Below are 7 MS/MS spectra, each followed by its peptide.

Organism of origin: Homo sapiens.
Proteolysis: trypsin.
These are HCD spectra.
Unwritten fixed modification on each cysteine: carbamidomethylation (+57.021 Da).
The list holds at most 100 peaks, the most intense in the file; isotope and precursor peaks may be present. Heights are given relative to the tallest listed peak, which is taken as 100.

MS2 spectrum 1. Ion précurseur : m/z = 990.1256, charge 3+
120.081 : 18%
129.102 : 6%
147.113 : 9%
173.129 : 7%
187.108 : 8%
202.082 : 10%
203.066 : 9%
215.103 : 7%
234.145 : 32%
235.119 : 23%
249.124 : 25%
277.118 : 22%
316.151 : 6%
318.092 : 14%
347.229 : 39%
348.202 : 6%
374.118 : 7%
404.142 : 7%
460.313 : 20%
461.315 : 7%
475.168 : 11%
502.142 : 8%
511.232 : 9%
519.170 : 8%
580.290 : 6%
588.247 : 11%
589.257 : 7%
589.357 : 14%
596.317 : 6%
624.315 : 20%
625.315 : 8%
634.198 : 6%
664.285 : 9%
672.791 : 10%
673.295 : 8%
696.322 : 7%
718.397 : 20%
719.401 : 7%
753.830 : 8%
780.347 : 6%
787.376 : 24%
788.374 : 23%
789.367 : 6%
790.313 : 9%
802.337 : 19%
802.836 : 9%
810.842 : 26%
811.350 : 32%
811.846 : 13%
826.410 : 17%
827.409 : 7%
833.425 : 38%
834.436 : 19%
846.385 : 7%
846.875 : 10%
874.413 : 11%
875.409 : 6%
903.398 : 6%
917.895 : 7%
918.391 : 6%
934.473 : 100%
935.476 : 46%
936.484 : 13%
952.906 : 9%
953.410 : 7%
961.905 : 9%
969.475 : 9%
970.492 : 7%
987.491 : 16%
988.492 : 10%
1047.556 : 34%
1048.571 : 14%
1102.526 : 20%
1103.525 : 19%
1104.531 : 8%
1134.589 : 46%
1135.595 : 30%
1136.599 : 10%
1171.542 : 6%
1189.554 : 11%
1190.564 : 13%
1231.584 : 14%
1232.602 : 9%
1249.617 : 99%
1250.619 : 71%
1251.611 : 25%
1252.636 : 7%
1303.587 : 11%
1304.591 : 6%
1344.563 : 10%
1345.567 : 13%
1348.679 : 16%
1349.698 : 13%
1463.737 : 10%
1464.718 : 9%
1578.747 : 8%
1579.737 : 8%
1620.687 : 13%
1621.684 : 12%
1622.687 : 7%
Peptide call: FEPHLYSLDSNSDDVDSLTDEEILSK, 0.99
Modified residues: none | Chemical formula: C128H194N30O51 | Share of listed intensity explained: 81% | Protein's organism: Homo sapiens | Order not fixed by the main ion series: F1-E2, P3-H4
Labelled peaks: 147.11 -> y1, 234.15 -> y2, 347.23 -> y3, 460.31 -> y4, 589.36 -> y5, 718.40 -> y6, 833.43 -> y7, 934.47 -> y8, 1047.56 -> y9, 1134.59 -> y10, 1249.62 -> y11, 1348.68 -> y12, 1578.75 -> y14, 277.12 -> b2, 511.23 -> b4, 624.32 -> b5, 787.38 -> b6, 874.41 -> b7, 987.49 -> b8, 1102.53 -> b9, 1189.55 -> b10, 1303.59 -> b11, 1620.69 -> b14, 810.84 -> b14^2, 917.90 -> b16^2, 129.10 -> y1-H2O, 969.48 -> b8-H2O, 1171.54 -> b10-H2O, 802.34 -> b14-NH3^2, 952.91 -> b17-NH3^2, 249.12 -> a2, 596.32 -> a5, 187.11 -> internal DV-CO, 202.08 -> internal SN, 203.07 -> internal DS, 215.10 -> internal DV, 235.12 -> internal PH, 316.15 -> internal SLD, 318.09 -> internal SDD, 348.20 -> internal PHL, 374.12 -> internal DEE, 404.14 -> internal DSNS, 475.17 -> internal TDEE, 120.08 -> immonium F, 461.32 -> y4 13C, 625.32 -> b5 13C, 719.40 -> y6 13C, 788.37 -> b6 13C, 802.84 -> b14-NH3^2 13C, 811.35 -> b14^2 13C, 811.85 -> b14^2 13C2, 834.44 -> y7 13C, 875.41 -> b7 13C, 918.39 -> b16^2 13C, 935.48 -> y8 13C, 936.48 -> y8 13C2, 953.41 -> b17-NH3^2 13C, 988.49 -> b8 13C, 1103.53 -> b9 13C, 1104.53 -> b9 13C2, 1135.60 -> y10 13C, 1136.60 -> y10 13C2, 1190.56 -> b10 13C, 1250.62 -> y11 13C, 1304.59 -> b11 13C, 1579.74 -> y14 13C, 1621.68 -> b14 13C, 1622.69 -> b14 13C2

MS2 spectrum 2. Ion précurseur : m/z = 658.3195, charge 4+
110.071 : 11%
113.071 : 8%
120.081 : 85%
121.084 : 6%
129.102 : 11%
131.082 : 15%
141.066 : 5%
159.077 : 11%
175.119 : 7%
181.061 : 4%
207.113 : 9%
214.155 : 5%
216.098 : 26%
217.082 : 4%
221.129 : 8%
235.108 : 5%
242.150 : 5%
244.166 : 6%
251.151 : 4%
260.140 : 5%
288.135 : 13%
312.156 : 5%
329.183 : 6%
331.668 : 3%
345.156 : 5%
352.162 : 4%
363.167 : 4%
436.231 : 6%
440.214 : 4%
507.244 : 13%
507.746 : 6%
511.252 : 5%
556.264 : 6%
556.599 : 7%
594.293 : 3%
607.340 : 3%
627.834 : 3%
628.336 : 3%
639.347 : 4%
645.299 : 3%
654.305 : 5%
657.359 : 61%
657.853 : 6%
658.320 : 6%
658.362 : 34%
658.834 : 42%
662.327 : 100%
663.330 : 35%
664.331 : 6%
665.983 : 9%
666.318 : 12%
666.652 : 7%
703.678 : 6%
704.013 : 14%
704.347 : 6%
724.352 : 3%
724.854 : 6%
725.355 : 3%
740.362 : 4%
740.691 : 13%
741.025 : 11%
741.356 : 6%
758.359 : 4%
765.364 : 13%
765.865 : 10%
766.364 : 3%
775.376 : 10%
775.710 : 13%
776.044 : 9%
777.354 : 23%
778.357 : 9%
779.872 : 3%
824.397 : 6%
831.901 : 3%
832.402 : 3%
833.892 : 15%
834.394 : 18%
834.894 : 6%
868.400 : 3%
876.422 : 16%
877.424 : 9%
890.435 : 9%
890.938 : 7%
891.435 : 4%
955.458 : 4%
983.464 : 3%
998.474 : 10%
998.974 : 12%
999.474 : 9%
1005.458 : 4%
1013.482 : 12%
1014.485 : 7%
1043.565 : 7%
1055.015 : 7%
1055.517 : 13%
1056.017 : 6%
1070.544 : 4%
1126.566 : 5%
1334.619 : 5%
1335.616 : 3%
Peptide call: GTFSQLSELHCDKLHVDPENFR picked at isotope +1, 0.90
Modified residues: only the fixed ones | Chemical formula: C114H173N33O37S | Share of listed intensity explained: 71% | Protein's organism: Homo sapiens | Order not fixed by the main ion series: G1-T2, S4-Q5, S7-E8, C11-D12, P18-E19, N20-F21
Labelled peaks: 175.12 -> y1, 436.23 -> y3, 662.33 -> y5, 331.67 -> y5^2, 777.35 -> y6, 876.42 -> y7, 1013.48 -> y8, 507.24 -> y8^2, 1126.57 -> y9, 627.83 -> y10^2, 765.36 -> y12^2, 833.89 -> y13^2, 556.26 -> y13^3, 890.44 -> y14^2, 998.47 -> y16^2, 665.98 -> y16^3, 1055.02 -> y17^2, 703.68 -> y17^3, 775.38 -> y19^3, 824.40 -> y20^3, 159.08 -> b2, 645.30 -> y5-NH3, 141.07 -> b2-H2O, 288.14 -> b3-H2O, 131.08 -> a2, 207.11 -> internal FS-CO, 214.16 -> internal QL-CO, 216.10 -> internal SQ, 217.08 -> internal SE, 235.11 -> internal FS, 242.15 -> internal QL, 251.15 -> internal LH, 312.16 -> internal VDP, 329.18 -> internal SQL, 345.16 -> internal FSQ-H2O, 352.16 -> internal HVD, 363.17 -> internal FSQ, 110.07 -> immonium H, 120.08 -> immonium F, 121.08 -> immonium F 13C, 507.75 -> y8^2 13C, 556.60 -> y13^3 13C, 628.34 -> y10^2 13C, 663.33 -> y5 13C, 664.33 -> y5 13C2, 666.32 -> y16^3 13C, 666.65 -> y16^3 13C2, 704.01 -> y17^3 13C, 704.35 -> y17^3 13C2, 765.87 -> y12^2 13C, 766.36 -> y12^2 13C2, 775.71 -> y19^3 13C, 776.04 -> y19^3 13C2, 778.36 -> y6 13C, 834.39 -> y13^2 13C, 834.89 -> y13^2 13C2, 877.42 -> y7 13C, 890.94 -> y14^2 13C, 891.44 -> y14^2 13C2, 998.97 -> y16^2 13C, 999.47 -> y16^2 13C2, 1014.49 -> y8 13C, 1055.52 -> y17^2 13C, 1056.02 -> y17^2 13C2

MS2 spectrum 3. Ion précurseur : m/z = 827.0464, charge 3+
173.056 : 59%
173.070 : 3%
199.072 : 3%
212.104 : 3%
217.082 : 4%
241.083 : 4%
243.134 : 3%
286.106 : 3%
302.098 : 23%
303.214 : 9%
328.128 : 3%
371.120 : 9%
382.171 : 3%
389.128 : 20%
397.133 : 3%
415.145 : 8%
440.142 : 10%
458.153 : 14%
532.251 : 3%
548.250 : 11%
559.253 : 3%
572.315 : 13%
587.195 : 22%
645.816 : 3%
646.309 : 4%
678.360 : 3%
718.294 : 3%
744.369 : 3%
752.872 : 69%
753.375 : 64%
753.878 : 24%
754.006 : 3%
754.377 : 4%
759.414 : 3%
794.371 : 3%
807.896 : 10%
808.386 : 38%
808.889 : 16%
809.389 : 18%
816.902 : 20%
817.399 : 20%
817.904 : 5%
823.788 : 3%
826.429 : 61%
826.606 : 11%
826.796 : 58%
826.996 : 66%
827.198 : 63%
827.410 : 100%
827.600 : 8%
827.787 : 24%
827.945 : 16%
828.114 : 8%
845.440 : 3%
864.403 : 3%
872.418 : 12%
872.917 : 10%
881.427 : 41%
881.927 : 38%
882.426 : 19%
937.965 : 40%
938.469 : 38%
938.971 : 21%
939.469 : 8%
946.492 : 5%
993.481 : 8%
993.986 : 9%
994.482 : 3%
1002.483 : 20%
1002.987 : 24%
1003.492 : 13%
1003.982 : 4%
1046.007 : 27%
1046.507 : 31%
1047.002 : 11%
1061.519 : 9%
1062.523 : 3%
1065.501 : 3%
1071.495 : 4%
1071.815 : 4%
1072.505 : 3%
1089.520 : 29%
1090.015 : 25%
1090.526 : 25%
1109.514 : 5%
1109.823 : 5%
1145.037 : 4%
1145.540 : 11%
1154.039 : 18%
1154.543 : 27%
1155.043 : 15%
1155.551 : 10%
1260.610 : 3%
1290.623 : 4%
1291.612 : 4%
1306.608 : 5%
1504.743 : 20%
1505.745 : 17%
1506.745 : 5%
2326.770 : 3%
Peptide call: [+43.0058]-EESSELEQPFAQDTSSVGPDRK, 0.99
Modified residues: carbamylation on the N-terminus | Chemical formula: C102H159N29O43 | Share of listed intensity explained: 67% | Order not fixed by the main ion series: P9-F10, A11-Q12, S15-V17, G18-D20, R21-K22
Labelled peaks: 303.21 -> y2, 572.32 -> y5, 845.44 -> y8, 946.49 -> y9, 1061.52 -> y10, 1260.61 -> y12, 1504.74 -> y14, 752.87 -> y14^2, 816.90 -> y15^2, 881.43 -> y16^2, 937.97 -> y17^2, 1002.48 -> y18^2, 1046.01 -> y19^2, 1089.52 -> y20^2, 1154.04 -> y21^2, 173.06 -> b1, 302.10 -> b2, 389.13 -> b3, 718.29 -> b6, 744.37 -> y14-NH3^2, 807.90 -> y15-H2O^2, 808.39 -> y15-NH3^2, 872.42 -> y16-H2O^2, 993.48 -> y18-H2O^2, 1145.04 -> y21-H2O^2, 1145.54 -> y21-NH3^2, 371.12 -> b3-H2O, 458.15 -> b4-H2O, 587.20 -> b5-H2O, 199.07 -> internal ES-H2O, 217.08 -> internal ES, 243.13 -> internal EL, 559.25 -> internal PFAQD, 753.38 -> y14^2 13C, 753.88 -> y14^2 13C2, 754.38 -> y14^2 13C3, 808.89 -> y15-NH3^2 13C, 809.39 -> y15-NH3^2 13C2, 817.40 -> y15^2 13C, 817.90 -> y15^2 13C2, 872.92 -> y16-H2O^2 13C, 881.93 -> y16^2 13C, 882.43 -> y16^2 13C2, 938.47 -> y17^2 13C, 938.97 -> y17^2 13C2, 939.47 -> y17^2 13C3, 993.99 -> y18-H2O^2 13C, 994.48 -> y18-H2O^2 13C2, 1002.99 -> y18^2 13C, 1003.49 -> y18^2 13C2, 1046.51 -> y19^2 13C, 1047.00 -> y19^2 13C2, 1062.52 -> y10 13C, 1090.02 -> y20^2 13C, 1090.53 -> y20^2 13C2, 1154.54 -> y21^2 13C, 1155.04 -> y21^2 13C2, 1155.55 -> y21^2 13C3, 1505.75 -> y14 13C, 1506.75 -> y14 13C2

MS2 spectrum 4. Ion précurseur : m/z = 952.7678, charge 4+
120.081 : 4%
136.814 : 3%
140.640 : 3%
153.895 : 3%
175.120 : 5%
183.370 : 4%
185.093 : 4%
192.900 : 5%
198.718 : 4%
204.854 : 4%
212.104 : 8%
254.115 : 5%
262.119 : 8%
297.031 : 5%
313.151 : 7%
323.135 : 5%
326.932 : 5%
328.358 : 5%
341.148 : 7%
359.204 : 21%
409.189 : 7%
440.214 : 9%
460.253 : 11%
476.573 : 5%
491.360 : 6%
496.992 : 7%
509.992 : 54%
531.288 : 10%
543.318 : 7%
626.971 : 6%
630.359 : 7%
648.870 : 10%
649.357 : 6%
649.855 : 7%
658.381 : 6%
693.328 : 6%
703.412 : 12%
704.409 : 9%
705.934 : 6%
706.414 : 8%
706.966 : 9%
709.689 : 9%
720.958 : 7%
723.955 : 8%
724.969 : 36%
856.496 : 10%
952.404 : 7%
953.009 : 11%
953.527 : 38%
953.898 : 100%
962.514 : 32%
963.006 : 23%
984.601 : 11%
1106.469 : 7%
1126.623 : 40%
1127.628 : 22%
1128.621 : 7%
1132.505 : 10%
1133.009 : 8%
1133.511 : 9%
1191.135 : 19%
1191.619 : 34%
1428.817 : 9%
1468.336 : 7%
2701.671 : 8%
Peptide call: NPPLAPIPALTQTLPSSSVPSSPVQTTPLSQAVATPSR, 0.90
Modified residues: none | Chemical formula: C168H279N45O55 | Share of listed intensity explained: 26% | Protein's organism: Homo sapiens | Order not fixed by the main ion series: N1-P2, P3-I7, P8-L10, T11-L14, P15-V19, P20-T27, P28-A32, P36-S37
Labelled peaks: 175.12 -> y1, 359.20 -> y3, 460.25 -> y4, 531.29 -> y5, 630.36 -> y6, 1126.62 -> y11, 962.51 -> y19^2, 1191.14 -> y24^2, 212.10 -> b2, 703.41 -> b7, 984.60 -> b10, 704.41 -> b7 13C, 1127.63 -> y11 13C

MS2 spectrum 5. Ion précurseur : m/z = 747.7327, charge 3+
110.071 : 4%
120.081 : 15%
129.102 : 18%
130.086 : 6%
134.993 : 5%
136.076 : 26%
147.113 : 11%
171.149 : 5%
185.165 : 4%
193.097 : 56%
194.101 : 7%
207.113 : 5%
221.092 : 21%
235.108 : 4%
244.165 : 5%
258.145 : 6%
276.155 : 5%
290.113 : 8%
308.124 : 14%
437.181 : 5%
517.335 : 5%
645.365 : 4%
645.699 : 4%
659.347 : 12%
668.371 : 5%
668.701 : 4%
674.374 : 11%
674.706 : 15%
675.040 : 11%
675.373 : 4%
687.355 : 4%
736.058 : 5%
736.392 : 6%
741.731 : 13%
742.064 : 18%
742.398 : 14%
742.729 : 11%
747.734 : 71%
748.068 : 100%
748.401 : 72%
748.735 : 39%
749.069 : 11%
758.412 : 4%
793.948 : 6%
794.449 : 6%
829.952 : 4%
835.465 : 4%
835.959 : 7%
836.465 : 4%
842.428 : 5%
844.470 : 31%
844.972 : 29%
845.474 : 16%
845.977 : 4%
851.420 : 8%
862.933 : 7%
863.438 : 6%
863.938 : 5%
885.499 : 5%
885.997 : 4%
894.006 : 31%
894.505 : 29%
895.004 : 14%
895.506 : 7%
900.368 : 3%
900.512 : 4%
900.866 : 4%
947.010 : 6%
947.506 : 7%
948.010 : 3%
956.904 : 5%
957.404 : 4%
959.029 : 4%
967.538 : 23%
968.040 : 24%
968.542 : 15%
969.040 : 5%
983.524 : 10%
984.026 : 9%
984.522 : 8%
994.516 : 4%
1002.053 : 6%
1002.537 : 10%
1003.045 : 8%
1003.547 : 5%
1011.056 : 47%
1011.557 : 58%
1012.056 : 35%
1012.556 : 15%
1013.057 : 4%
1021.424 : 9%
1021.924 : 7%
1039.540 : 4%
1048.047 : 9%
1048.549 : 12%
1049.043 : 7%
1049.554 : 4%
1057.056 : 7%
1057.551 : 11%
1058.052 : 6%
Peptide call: GYSFVTTAEREIVRDIKEK, 0.99
Modified residues: none | Chemical formula: C99H161N27O32 | Share of listed intensity explained: 86% | Order not fixed by the main ion series: G1-Y2, T7-D15, I16-K17
Labelled peaks: 147.11 -> y1, 276.16 -> y2, 517.34 -> y4, 793.95 -> y13^2, 844.47 -> y14^2, 894.01 -> y15^2, 967.54 -> y16^2, 645.37 -> y16^3, 1011.06 -> y17^2, 674.37 -> y17^3, 221.09 -> b2, 308.12 -> b3, 862.93 -> b15^2, 983.52 -> b17^2, 1048.05 -> b18^2, 129.10 -> y1-H2O, 130.09 -> y1-NH3, 258.15 -> y2-H2O, 835.47 -> y14-H2O^2, 835.96 -> y14-NH3^2, 885.50 -> y15-NH3^2, 959.03 -> y16-NH3^2, 1002.05 -> y17-H2O^2, 1002.54 -> y17-NH3^2, 290.11 -> b3-H2O, 437.18 -> b4-H2O, 1039.54 -> b18-NH3^2, 193.10 -> a2, 741.73 -> prec-H2O^3, 747.73 -> prec^3, 207.11 -> internal SF-CO, 235.11 -> internal SF, 120.08 -> immonium F, 136.08 -> immonium Y, 194.10 -> a2 13C, 645.70 -> y16^3 13C, 674.71 -> y17^3 13C, 675.04 -> y17^3 13C2, 675.37 -> y17^3 13C3, 742.06 -> prec-H2O^3 13C, 742.40 -> prec-H2O^3 13C2, 742.73 -> prec-H2O^3 13C3, 748.07 -> prec^3 13C, 748.40 -> prec^3 13C2, 748.74 -> prec^3 13C3, 794.45 -> y13^2 13C, 836.47 -> y14-NH3^2 13C, 844.97 -> y14^2 13C, 845.47 -> y14^2 13C2, 845.98 -> y14^2 13C3, 863.44 -> b15^2 13C, 863.94 -> b15^2 13C2, 886.00 -> y15-NH3^2 13C, 894.51 -> y15^2 13C, 895.00 -> y15^2 13C2, 895.51 -> y15^2 13C3, 968.04 -> y16^2 13C, 968.54 -> y16^2 13C2, 969.04 -> y16^2 13C3, 984.03 -> b17^2 13C, 984.52 -> b17^2 13C2, 1003.05 -> y17-NH3^2 13C, 1003.55 -> y17-NH3^2 13C2, 1011.56 -> y17^2 13C, 1012.06 -> y17^2 13C2, 1012.56 -> y17^2 13C3, 1048.55 -> b18^2 13C, 1049.04 -> b18^2 13C2

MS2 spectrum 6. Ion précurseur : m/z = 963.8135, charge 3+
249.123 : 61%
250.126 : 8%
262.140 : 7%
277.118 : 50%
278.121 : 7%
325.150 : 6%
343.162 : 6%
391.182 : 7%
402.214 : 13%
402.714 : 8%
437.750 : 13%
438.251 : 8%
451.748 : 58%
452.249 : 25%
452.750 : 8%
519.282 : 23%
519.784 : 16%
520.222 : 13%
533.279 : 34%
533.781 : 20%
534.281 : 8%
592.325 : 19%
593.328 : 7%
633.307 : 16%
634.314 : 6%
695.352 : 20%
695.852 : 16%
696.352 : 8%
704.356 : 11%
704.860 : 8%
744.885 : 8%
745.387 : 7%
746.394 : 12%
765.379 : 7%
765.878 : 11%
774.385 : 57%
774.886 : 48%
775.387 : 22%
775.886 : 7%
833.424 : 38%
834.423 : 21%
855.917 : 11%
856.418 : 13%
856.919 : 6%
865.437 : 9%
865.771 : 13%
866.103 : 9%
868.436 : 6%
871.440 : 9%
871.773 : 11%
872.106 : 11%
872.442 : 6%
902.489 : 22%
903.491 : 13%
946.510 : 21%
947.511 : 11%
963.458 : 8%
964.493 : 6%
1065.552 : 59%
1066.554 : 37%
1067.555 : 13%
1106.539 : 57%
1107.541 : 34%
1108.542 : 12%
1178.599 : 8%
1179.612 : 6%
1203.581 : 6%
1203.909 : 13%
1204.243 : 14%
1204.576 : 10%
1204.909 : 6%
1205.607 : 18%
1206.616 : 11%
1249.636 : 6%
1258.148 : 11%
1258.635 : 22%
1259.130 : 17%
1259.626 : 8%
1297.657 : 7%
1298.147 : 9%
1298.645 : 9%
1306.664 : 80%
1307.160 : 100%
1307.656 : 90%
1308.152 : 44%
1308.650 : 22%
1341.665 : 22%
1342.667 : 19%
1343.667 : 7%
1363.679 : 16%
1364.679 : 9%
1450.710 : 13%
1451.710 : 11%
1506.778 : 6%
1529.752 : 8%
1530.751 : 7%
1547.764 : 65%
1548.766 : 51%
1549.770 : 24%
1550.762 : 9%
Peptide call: FEPPLFHPNVYPSGTVCLSILEEDK picked at isotope +1, 0.90
Modified residues: only the fixed ones | Chemical formula: C133H198N30O40S | Share of listed intensity explained: 61% | Protein's organism: Homo sapiens | Order not fixed by the main ion series: F1-E2, P3-H7, P8-V10, D24-K25
Labelled peaks: 262.14 -> y2, 391.18 -> y3, 520.22 -> y4, 633.31 -> y5, 746.39 -> y6, 833.42 -> y7, 946.51 -> y8, 1106.54 -> y9, 1205.61 -> y10, 1306.66 -> y11, 1363.68 -> y12, 1450.71 -> y13, 1547.76 -> y14, 774.39 -> y14^2, 855.92 -> y15^2, 871.44 -> y23^3, 277.12 -> b2, 868.44 -> b7, 1178.60 -> b10, 1341.67 -> b11, 1249.64 -> b22^2, 1529.75 -> y14-H2O, 765.38 -> y14-H2O^2, 765.88 -> y14-NH3^2, 1297.66 -> y23-H2O^2, 249.12 -> a2, 343.16 -> internal PSGT, 592.33 -> internal PPLFH, 250.13 -> a2 13C, 278.12 -> b2 13C, 593.33 -> internal PPLFH 13C, 634.31 -> y5 13C, 774.89 -> y14^2 13C, 775.39 -> y14^2 13C2, 775.89 -> y14^2 13C3, 834.42 -> y7 13C, 856.42 -> y15^2 13C, 856.92 -> y15^2 13C2, 871.77 -> y23^3 13C, 872.11 -> y23^3 13C2, 872.44 -> y23^3 13C3, 947.51 -> y8 13C, 1107.54 -> y9 13C, 1108.54 -> y9 13C2, 1179.61 -> b10 13C, 1206.62 -> y10 13C, 1298.15 -> y23-H2O^2 13C, 1298.65 -> y23-H2O^2 13C2, 1307.66 -> y11 13C, 1308.65 -> y11 13C2, 1342.67 -> b11 13C, 1343.67 -> b11 13C2, 1364.68 -> y12 13C, 1451.71 -> y13 13C, 1530.75 -> y14-H2O 13C, 1548.77 -> y14 13C, 1549.77 -> y14 13C2, 1550.76 -> y14 13C3

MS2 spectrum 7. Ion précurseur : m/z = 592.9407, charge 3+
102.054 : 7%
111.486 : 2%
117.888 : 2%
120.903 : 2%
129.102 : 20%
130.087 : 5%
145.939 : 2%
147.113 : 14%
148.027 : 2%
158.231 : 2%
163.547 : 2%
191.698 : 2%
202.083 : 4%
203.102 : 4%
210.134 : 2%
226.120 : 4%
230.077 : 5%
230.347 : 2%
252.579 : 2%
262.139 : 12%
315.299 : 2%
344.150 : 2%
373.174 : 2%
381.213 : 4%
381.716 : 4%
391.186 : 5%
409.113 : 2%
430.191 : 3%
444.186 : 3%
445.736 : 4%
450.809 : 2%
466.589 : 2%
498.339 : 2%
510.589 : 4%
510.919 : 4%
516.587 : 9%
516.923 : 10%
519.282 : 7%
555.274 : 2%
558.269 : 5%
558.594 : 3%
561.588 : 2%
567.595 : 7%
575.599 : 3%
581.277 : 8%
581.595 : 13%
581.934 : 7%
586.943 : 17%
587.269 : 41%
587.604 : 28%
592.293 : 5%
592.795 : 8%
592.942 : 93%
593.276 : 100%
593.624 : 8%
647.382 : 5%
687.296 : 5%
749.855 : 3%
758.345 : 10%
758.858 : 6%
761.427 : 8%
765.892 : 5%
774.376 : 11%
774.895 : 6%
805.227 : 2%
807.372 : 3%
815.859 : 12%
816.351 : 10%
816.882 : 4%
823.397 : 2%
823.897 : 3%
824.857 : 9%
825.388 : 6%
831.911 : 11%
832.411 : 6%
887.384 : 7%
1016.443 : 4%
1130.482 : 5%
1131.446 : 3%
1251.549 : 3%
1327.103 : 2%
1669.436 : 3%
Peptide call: NDWRDAEENKKEDK, 0.99
Modified residues: none | Chemical formula: C73H113N23O29 | Share of listed intensity explained: 42% | Protein's organism: Homo sapiens | Order not fixed by the main ion series: W3-D5, A6-E7
Labelled peaks: 147.11 -> y1, 262.14 -> y2, 391.19 -> y3, 519.28 -> y4, 647.38 -> y5, 761.43 -> y6, 381.21 -> y6^2, 445.74 -> y7^2, 774.38 -> y12^2, 516.59 -> y12^3, 831.91 -> y13^2, 230.08 -> b2, 687.30 -> b5, 344.15 -> b5^2, 887.38 -> b7, 444.19 -> b7^2, 758.35 -> b12^2, 815.86 -> b13^2, 129.10 -> y1-H2O, 130.09 -> y1-NH3, 373.17 -> y3-H2O, 823.40 -> y13-NH3^2, 202.08 -> a2, 586.94 -> prec-H2O^3, 587.27 -> prec-NH3^3, 102.05 -> immonium E, 381.72 -> y6^2 13C, 516.92 -> y12^3 13C, 587.60 -> prec-NH3^3 13C, 823.90 -> y13-NH3^2 13C, 832.41 -> y13^2 13C